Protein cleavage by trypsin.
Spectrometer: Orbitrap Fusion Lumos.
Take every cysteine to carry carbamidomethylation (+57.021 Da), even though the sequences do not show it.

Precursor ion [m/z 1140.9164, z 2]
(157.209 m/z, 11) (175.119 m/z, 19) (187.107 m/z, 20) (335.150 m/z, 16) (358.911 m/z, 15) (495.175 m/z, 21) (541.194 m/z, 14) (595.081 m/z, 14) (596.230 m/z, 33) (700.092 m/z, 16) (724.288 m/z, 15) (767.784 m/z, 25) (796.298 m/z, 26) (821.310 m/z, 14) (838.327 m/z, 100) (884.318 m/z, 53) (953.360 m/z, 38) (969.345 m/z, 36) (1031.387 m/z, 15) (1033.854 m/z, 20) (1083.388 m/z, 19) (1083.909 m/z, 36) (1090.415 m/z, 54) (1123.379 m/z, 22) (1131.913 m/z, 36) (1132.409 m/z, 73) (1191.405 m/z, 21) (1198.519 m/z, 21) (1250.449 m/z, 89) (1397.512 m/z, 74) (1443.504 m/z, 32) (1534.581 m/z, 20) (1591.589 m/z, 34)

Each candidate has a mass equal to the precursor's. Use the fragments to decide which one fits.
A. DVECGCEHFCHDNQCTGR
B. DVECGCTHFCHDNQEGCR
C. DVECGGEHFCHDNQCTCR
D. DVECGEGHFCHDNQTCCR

D
For the b and y ions, the match counts are 4 for A, 5 for B, 18 for C and 21 for D.

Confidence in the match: high, 99%
Peak identities: 175.119 = y1; 187.107 = a2; 335.150 = y2; 495.175 = y3; 596.230 = y4; 724.288 = y5; 767.784 = y11^2+; 796.298 = y12^2+; 821.310 = y6-NH3; 838.327 = y6; 884.318 = b8; 953.360 = y7; 969.345 = y15^2+; 1031.387 = b9; 1033.854 = y16^2+; 1083.388 = y17^2+; 1090.415 = y8; 1131.913 = precursor-H2O^2+; 1132.409 = precursor-NH3^2+; 1191.405 = b10; 1250.449 = y9; 1397.512 = y10; 1443.504 = b12; 1534.581 = y11; 1591.589 = y12